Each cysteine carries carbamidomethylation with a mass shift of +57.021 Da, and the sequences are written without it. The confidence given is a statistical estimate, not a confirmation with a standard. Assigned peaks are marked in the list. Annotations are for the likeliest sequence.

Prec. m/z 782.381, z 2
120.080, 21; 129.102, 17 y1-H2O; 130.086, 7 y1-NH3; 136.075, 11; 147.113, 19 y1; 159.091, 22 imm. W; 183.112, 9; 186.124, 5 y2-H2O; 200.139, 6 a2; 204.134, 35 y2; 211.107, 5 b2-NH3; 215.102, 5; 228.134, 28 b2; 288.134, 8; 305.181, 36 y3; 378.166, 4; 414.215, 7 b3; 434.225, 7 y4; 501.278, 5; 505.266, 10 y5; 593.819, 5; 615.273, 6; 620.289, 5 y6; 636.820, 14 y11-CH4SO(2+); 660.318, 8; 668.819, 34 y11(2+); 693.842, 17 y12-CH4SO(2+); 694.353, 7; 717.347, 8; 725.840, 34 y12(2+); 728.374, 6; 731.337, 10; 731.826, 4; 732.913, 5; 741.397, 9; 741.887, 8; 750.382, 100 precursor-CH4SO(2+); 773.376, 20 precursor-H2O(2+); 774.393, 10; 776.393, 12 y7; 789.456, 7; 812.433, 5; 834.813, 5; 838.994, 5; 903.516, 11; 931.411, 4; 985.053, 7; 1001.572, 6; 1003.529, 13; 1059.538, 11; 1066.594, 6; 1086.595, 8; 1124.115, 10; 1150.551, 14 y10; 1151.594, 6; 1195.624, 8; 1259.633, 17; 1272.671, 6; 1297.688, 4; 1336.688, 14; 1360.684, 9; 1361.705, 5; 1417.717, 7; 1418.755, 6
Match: LNWM(+15.99)NLRDAETGK
P(correct): 0.99
PTMs: oxidation on M4
Monoisotopic mass: 1562.7511 Da
From protein: Retinal rod rhodopsin-sensitive cGMP 3',5'-cyclic phosphodiesterase subunit delta (PDE6D, O43924)
Protein positions: 17-29
Species: Homo sapiens
Observed mass: 1562.747 Da

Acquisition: The origin of the sample is Homo sapiens. Protease: trypsin. The method of fragmentation was HCD.